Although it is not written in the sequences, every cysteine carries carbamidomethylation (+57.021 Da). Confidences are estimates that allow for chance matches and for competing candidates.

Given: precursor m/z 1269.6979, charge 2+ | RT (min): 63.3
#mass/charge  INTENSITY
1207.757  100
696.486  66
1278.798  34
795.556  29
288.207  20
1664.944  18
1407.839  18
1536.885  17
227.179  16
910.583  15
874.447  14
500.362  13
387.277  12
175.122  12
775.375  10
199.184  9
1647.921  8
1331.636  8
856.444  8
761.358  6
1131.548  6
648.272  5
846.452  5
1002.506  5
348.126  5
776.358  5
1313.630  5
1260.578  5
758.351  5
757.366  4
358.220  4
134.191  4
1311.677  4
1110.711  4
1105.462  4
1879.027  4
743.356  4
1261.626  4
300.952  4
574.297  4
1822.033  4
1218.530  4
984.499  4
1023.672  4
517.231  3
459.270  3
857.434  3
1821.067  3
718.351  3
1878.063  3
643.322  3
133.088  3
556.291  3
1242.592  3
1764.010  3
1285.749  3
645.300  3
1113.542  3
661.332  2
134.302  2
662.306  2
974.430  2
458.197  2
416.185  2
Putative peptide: LIMTDSGGVQEEAPSLDVPVLVLR - 0.99
Elemental formula: C111H188N28O37S | Error: +15.8 ppm | Share of listed intensity explained: 84% | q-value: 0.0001 | Order taken from the database: P19-V20
Ion assignments: 175.122 (y1), 199.184 (a2), 227.179 (b2), 288.207 (y2), 348.126 (internal MTD), 358.220 (b3), 387.277 (y3), 458.197 (internal QEEA), 459.270 (b4), 500.362 (y4), 556.291 (b5-H2O), 574.297 (b5), 643.322 (b6-H2O), 661.332 (b6), 696.486 (y6), 718.351 (b7), 757.366 (b8-H2O), 775.375 (b8), 795.556 (y7), 846.452 (a9), 874.447 (b9), 910.583 (y8), 984.499 (b10-H2O), 1002.506 (b10), 1023.672 (y9), 1110.711 (y10), 1113.542 (b11-H2O), 1131.548 (b11), 1207.757 (y11), 1242.592 (b12-H2O), 1278.798 (y12), 1313.630 (b13-H2O), 1331.636 (b13), 1407.839 (y13), 1536.885 (y14), 1647.921 (y15-NH3), 1664.944 (y15), 1764.010 (y16), 1878.063 (y18)

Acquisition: The sample: material: bacterial cells; medium: meat simulation medium; time: exponential growth phase. Proteolytic enzyme: trypsin. Instrument = Q Exactive HF-X; fragmentation = HCD.